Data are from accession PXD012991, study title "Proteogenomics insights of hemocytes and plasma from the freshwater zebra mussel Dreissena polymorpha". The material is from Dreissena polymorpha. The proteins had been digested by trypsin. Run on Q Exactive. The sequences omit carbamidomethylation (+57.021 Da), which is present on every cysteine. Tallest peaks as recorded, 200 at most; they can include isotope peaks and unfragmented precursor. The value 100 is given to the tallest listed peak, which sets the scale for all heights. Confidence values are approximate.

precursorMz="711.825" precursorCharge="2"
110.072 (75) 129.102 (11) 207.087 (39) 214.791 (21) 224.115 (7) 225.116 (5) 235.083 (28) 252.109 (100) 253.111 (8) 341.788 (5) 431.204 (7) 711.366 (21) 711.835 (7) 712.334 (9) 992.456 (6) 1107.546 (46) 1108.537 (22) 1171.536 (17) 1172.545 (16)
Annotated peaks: 431.204: y3 +HM(ox)K, 1171.536: y10, 252.109: b2 +HN, 992.456: b9, 129.102: y1-H2O, 1107.546: y10-CH4SO, 235.083: b2-NH3, 224.115: a2, 110.072: immonium H, 253.111: b2 isotope, 1172.545: y10 isotope
Possible peptides:
#1 HNPDTENLAHM(ox)K	low
Observed mass: 1421.635 Da